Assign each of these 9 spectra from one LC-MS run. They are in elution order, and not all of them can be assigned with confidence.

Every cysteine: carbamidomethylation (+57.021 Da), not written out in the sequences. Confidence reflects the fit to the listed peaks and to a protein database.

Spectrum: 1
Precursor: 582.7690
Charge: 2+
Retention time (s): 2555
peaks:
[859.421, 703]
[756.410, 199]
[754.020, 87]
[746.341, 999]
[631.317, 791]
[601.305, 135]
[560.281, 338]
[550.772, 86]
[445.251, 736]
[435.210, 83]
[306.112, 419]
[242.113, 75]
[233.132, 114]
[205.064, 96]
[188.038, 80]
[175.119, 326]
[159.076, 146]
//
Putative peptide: TGM(+15.99)LDADGNVR
Certainty: high, 99%
Other candidates: nothing close
Peak assignments:
- y1, 175.119
- y4, 445.251
- y5, 560.281
- y6, 631.317
- y7, 746.341
- y8, 859.421
- b2, 159.076
- b3, 306.112
- b3-64, 242.113
- precursor-64^2, 550.772
- internal GM(+15.99), 205.064

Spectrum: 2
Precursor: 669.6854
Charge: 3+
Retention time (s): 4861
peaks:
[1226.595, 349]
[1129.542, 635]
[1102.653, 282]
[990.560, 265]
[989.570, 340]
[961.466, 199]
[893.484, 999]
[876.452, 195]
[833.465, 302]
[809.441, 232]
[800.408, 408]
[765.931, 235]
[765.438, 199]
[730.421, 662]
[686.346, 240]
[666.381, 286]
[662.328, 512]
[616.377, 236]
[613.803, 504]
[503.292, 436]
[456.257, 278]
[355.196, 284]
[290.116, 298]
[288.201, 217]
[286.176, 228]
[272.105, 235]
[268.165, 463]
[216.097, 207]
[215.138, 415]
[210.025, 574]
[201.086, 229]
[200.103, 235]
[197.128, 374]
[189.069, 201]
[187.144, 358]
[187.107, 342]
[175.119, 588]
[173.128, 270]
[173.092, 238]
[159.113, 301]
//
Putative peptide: LTALSPTPPPATDRIEEQA
Certainty: fairly high, 90%
Other candidates: nothing close
Peak assignments:
- y10, 1129.542
- y11, 1226.595
- y11^2, 613.803
- y12^2, 662.328
- b2, 215.138
- b3, 286.176
- y2-18, 200.103
- y2-17, 201.086
- b2-18, 197.128
- b3-18, 268.165
- b7-18, 666.381
- a2, 187.144

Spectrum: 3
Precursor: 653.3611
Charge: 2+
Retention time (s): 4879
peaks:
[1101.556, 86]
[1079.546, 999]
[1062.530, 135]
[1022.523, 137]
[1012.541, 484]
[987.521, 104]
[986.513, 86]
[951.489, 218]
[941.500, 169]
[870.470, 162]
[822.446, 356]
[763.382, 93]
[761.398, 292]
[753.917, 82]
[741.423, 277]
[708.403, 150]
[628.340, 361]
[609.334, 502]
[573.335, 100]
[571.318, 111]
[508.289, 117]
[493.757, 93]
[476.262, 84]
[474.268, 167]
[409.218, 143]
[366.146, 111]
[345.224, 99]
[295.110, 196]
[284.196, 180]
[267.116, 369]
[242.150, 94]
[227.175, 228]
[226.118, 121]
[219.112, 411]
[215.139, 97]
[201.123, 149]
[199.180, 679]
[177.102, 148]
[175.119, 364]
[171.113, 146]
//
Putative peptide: LLGAENVTVAYR
Certainty: high, 99%
Other candidates: nothing close
Peak assignments:
- y1, 175.119
- y3, 409.218
- y4, 508.289
- y5, 609.334
- y6, 708.403
- y7, 822.446
- y8, 951.489
- y9, 1022.523
- y10, 1079.546
- b2, 227.175
- b3, 284.196
- a2, 199.180
- internal LG, 171.113
- internal VT, 201.123
- internal LGA, 242.150

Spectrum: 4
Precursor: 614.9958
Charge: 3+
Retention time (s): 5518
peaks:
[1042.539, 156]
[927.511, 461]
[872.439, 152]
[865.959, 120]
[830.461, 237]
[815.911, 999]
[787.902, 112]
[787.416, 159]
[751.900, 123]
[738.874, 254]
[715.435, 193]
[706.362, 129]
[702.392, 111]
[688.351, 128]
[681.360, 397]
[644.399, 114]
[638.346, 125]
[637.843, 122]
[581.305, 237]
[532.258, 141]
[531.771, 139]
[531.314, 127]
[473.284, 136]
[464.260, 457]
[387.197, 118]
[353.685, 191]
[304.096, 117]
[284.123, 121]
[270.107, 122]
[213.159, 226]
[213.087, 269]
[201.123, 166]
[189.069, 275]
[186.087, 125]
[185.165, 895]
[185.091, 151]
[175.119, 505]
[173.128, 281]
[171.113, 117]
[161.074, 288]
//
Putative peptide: VIGPDSLVIQDYRPDR
Certainty: high, 99%
Other candidates: nothing close
Peak assignments:
- y1, 175.119
- y3, 387.197
- y5, 706.362
- y5^2, 353.685
- y8^2, 531.771
- y9^2, 581.305
- y10^2, 637.843
- y11^2, 681.360
- y12^2, 738.874
- y14^2, 815.911
- b2, 213.159
- y5-18, 688.351
- a2, 185.165
- internal IG, 171.113
- internal SL-28, 173.128
- internal PD-28, 185.091
- internal SL, 201.123
- internal PD, 213.087
- internal GPD, 270.107
- y10^2+i, 638.346

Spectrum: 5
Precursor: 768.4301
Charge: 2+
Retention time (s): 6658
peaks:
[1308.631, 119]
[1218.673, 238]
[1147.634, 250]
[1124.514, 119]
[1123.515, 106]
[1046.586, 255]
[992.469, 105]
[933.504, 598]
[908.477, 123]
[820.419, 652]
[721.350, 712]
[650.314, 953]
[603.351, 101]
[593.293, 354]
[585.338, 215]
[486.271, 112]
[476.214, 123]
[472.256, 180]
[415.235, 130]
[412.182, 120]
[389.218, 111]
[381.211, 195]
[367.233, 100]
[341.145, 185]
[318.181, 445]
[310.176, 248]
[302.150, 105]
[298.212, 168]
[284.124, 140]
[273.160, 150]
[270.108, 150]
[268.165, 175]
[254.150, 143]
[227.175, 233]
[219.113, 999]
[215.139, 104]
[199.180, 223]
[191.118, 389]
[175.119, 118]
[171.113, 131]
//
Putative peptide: FAVATLIVAGPDAYK
Certainty: high, 99%
Other candidates: nothing close
Peak assignments:
- y2, 310.176
- y3, 381.211
- y5, 593.293
- y6, 650.314
- y7, 721.350
- y8, 820.419
- y9, 933.504
- y10, 1046.586
- y11, 1147.634
- y12, 1218.673
- b2, 219.113
- b3, 318.181
- b4, 389.218
- b6, 603.351
- b5-18, 472.256
- b6-18, 585.338
- a2, 191.118
- internal AV, 171.113
- internal LI-28, 199.180
- internal TL, 215.139
- internal LI, 227.175
- internal GPD, 270.108
- internal PDA, 284.124
- internal AGPD, 341.145

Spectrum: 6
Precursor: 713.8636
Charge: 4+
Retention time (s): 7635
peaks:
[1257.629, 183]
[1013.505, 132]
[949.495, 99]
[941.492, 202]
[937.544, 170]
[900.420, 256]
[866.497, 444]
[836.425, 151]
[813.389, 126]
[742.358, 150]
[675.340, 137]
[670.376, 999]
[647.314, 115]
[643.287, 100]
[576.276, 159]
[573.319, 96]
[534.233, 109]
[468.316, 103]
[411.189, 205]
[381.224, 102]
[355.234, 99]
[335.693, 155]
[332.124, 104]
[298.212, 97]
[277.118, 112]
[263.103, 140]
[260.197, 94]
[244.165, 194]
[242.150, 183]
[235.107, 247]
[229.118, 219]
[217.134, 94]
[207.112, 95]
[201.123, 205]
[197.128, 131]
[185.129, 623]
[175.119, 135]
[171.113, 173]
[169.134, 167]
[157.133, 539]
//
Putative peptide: IALDSFEVEGIGHNLPFLSAVM(+15.99)DHPK
Certainty: fairly high, 90%
Other candidates: nothing close
Peak assignments:
- y2, 244.165
- y3, 381.224
- y5, 643.287
- y6, 742.358
- y7, 813.389
- y8, 900.420
- y9, 1013.505
- y11, 1257.629
- b2, 185.129
- b3, 298.212
- y8-64, 836.425
- a2, 157.133

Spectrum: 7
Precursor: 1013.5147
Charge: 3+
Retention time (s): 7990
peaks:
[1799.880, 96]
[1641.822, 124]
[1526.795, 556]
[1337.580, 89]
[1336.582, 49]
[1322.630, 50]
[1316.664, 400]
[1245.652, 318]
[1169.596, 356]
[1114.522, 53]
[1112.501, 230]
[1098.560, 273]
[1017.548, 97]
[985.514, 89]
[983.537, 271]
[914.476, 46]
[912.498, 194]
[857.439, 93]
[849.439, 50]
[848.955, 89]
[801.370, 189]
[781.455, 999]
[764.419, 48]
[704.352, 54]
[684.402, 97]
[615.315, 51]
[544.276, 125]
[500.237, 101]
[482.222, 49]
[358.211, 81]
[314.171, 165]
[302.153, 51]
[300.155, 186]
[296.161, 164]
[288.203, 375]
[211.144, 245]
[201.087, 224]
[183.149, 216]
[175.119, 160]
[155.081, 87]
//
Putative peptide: VSDLM(+15.99)HGGEAVPLIAADTPMSEALLEISR
Certainty: low, 60%
Other candidates: GPAQDSGGGAFNNTRIEAAFLRSAAGYALR, very low, 15%
Peak assignments for the first candidate:
- y1, 175.119
- y9, 1017.548
- y11, 1245.652
- b11, 1112.501
- b13, 1322.630
- y3-17, 358.211
- y8-18, 912.498

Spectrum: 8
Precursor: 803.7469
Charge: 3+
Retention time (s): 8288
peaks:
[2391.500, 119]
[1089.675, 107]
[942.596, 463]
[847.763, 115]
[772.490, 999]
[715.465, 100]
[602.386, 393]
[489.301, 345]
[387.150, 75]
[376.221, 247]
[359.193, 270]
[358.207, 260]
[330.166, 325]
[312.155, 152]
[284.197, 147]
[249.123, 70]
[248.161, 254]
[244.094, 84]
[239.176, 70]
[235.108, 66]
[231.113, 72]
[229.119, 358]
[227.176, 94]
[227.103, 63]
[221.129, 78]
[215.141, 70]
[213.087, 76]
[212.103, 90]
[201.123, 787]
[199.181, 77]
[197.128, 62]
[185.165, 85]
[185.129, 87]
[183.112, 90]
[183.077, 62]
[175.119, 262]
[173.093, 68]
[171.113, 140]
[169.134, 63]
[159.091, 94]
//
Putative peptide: DLTFASNNAGVDDFGIGILLQTK
Certainty: fairly high, 90%
Other candidates: nothing close
Peak assignments:
- y2, 248.161
- y3, 376.221
- y4, 489.301
- y5, 602.386
- y6, 715.465
- y7, 772.490
- y9, 942.596
- y10, 1089.675
- b2, 229.119
- b3, 330.166
- y3-18, 358.207
- y3-17, 359.193
- b3-18, 312.155
- a2, 201.123
- internal GI, 171.113
- internal LT-18, 197.128
- internal IL-28, 199.181
- internal LT, 215.141
- internal TF-28, 221.129
- internal IL, 227.176
- internal TF-18, 231.113
- internal TF, 249.123
- internal IGI, 284.197
- internal GVDD, 387.150

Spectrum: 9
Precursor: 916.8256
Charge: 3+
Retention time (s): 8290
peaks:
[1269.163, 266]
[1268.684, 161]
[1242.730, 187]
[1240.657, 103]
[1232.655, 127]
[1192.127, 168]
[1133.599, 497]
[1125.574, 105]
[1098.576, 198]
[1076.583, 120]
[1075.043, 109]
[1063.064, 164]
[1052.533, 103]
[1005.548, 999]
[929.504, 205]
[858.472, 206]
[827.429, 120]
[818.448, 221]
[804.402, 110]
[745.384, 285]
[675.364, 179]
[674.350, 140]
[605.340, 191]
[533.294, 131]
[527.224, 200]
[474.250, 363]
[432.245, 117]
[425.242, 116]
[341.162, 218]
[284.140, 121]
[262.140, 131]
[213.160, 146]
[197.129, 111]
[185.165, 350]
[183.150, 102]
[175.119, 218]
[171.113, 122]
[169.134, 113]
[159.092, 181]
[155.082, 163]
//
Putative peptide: IVGPWADPSIRPDLSQVIEAATGLDK
Certainty: fairly high, 90%
Other candidates: nothing close
Peak assignments:
- y2, 262.140
- y4, 432.245
- y5, 533.294
- y7, 675.364
- y19^2, 1005.548
- y20^2, 1063.064
- y21^2, 1098.576
- b2, 213.160
- a2, 185.165
- internal GPW, 341.162
- Imm-W, 159.092

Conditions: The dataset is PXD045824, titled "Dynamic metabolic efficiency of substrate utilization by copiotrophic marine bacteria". Species listed for the study: Alteromonas macleodii and Ruegeria pomeroyi DSS-3. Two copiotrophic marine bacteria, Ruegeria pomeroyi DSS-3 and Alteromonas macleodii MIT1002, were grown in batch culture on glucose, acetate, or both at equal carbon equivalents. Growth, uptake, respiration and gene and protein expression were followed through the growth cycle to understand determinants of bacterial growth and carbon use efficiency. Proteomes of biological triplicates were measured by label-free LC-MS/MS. The sample: strain: DSS-3; material: cells; medium: acetate. Proteolysis: trypsin. Which instrument? Orbitrap Fusion.